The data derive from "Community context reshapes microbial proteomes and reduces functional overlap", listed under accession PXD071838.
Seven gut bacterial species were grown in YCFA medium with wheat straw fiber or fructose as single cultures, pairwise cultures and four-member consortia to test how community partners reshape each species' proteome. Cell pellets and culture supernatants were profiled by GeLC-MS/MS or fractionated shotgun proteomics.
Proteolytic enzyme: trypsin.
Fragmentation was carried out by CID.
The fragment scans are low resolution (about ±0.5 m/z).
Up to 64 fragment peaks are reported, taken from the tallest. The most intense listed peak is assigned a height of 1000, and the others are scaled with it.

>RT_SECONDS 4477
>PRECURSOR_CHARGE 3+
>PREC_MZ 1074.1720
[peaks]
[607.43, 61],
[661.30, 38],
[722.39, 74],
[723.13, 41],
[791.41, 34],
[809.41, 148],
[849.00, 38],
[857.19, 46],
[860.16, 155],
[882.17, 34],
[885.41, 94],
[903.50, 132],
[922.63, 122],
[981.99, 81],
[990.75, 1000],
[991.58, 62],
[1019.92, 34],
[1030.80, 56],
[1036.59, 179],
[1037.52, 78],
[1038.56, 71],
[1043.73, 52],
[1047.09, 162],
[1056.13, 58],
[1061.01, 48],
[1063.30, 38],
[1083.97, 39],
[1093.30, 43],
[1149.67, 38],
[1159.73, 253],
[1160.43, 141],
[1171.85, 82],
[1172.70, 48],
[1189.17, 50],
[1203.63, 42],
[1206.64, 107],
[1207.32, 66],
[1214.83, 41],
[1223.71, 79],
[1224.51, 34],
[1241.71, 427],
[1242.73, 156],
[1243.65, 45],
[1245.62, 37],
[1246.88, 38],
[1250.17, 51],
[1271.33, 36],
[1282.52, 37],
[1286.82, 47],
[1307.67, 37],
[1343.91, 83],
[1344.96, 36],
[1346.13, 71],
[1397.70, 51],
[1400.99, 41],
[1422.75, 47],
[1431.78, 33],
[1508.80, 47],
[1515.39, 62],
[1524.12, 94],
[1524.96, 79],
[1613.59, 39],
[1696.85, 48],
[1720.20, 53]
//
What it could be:
1) VELTEEDSPQLPSVSDESELNLSDGEFVR (0.90)
Modifications: none | Elemental formula: C136H214N34O56 | Theoretical neutral mass: 3219.4943 Da | Intensity explained: 60% | Cleavages seen: 11 of 28 | Protein match: HicB_like antitoxin of toxin-antitoxin system (SAMN02745229_03232, A0A1M6BWF8) | Position in protein: 50-78 | Protein's organism: Butyrivibrio fibrisolvens | Measured neutral mass: 3219.494 Da
Assignments: 990.75 is y18²⁺; 1241.71 is b11; 1159.73 is y21²⁺; 1036.59 is y9; 1047.09 is y19²⁺; 1242.73 is b11 iso1; 809.41 is y7; 903.50 is b8; 922.63 is y8; 1206.64 is b22²⁺; 885.41 is b8-H2O; 1524.12 is b28²⁺; 1223.71 is b11-H2O; 1037.52 is y9 iso1; 722.39 is y6; 607.43 is y5; 1250.17 is b23²⁺; 1696.85 is y15; 849.00 is y15²⁺; 1149.67 is y10; 1307.67 is b24²⁺; 791.41 is y7-H2O